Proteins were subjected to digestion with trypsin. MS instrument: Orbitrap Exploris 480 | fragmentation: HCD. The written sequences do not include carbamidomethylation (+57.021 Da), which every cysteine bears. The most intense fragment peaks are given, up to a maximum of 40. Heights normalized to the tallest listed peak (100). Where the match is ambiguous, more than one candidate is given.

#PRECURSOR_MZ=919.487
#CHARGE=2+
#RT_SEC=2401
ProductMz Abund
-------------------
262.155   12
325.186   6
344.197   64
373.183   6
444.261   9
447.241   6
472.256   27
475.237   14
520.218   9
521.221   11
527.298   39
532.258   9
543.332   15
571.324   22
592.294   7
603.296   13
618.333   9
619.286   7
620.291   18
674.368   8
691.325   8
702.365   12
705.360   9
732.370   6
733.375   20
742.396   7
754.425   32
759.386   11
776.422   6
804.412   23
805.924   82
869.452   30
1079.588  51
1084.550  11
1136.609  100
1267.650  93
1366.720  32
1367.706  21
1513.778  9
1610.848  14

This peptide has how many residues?
A total of 18 residues.

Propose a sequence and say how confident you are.
AGVPFVMGPLN[Deamidated]GGLPWPK (very strong)

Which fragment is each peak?
1136.609 = y11; 1267.650 = y12; 805.924 = y15(2+); 344.197 = internal VPF; 1079.588 = y10; 527.298 = y4; 754.425 = y7; 1366.720 = y13; 869.452 = y8; 472.256 = b5; 571.324 = b6; 543.332 = a6; 1610.848 = y15; 475.237 = internal PFVM; 702.365 = b7; 759.386 = b8; 1084.550 = b11; 444.261 = a5; 1513.778 = y14; 532.258 = internal PFVMG; 674.368 = a7; 325.186 = b4

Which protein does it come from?
Glycosyl transferase, group 1 (MXAN_7441, Q1CVM7), residues 193 to 210.

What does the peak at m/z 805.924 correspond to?
m/z 805.924 is assigned as y15(2+), that is, the last 15 residues (PFVMGPLNGGLPWPK), charge 2+.

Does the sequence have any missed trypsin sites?
None were missed.